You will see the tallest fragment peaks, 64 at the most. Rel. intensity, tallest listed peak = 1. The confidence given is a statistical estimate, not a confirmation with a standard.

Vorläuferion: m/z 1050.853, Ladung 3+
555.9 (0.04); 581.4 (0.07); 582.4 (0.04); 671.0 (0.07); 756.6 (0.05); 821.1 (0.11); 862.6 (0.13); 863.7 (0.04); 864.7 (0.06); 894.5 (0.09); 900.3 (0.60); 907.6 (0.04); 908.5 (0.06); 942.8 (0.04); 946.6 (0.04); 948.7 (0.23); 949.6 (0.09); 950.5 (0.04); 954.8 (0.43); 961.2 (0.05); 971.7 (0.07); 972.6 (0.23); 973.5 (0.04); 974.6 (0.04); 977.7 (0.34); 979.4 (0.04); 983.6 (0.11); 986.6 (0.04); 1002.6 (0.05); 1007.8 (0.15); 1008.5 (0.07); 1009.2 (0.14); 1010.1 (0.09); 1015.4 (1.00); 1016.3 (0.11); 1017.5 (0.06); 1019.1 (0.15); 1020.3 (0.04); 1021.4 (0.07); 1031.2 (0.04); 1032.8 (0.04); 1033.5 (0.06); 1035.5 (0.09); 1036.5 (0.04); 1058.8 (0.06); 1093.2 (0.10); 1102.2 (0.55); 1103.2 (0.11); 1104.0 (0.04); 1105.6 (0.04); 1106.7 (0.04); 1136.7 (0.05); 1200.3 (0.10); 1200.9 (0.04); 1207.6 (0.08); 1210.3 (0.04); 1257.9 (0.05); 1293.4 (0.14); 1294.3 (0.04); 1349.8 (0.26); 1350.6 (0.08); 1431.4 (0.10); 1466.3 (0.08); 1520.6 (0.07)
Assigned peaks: {"948.7": "y9", "1035.5": "y10", "1136.7": "y11", "1207.6": "y12", "555.9": "b4++", "671.0": "b6++", "756.6": "b8++", "821.1": "b9++", "972.6": "b12++", "1007.8": "b13++", "1058.8": "b14++", "1102.2": "b15++", "1200.3": "b17++", "1293.4": "b19++", "1349.8": "b20++", "1431.4": "b21++", "1093.2": "b15-H2O++", "949.6": "y9 iso1", "1036.5": "y10 iso1"}
Matches:
1) (+304.21)-DK(+304.21)EETEGNESSEATSPVN(+0.98)AIYSLA: 0.95
Mods: a TMTpro tag on the N-terminus, a TMTpro tag on K2 and deamidation on N18
Chemical formula: C121[13C]14H214N28[15N]4O53
Explained intensity: 34%
Backbone bonds with an ion: 12 of 23
From protein: Neurofascin (NFASC, O94856)
Residues: 1324-1347
Residues the ladder does not order: D1-E4, T5-E6, G7-N8, S10-E12, P16-V17, N18-A19, S22-A24

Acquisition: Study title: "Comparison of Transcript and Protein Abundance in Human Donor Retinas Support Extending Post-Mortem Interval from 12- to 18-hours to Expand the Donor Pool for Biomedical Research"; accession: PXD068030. Derived from Homo sapiens. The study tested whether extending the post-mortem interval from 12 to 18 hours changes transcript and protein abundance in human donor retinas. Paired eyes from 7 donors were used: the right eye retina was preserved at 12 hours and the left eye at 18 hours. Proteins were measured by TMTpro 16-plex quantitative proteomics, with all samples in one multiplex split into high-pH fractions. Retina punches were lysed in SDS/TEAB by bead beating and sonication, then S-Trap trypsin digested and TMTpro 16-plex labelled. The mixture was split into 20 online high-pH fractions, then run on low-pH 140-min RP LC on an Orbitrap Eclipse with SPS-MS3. Recorded for this sample: material: retina (macular punch inferior to fovea); mixed in multiplex: post-mortem interval 12 h and 18 h, 7 donors; fraction: high pH fraction 21% acetonitrile. The protease here was trypsin. Precursors were fragmented using CID; instrument: Orbitrap Eclipse. Fragment m/z values are accurate only to about 0.5.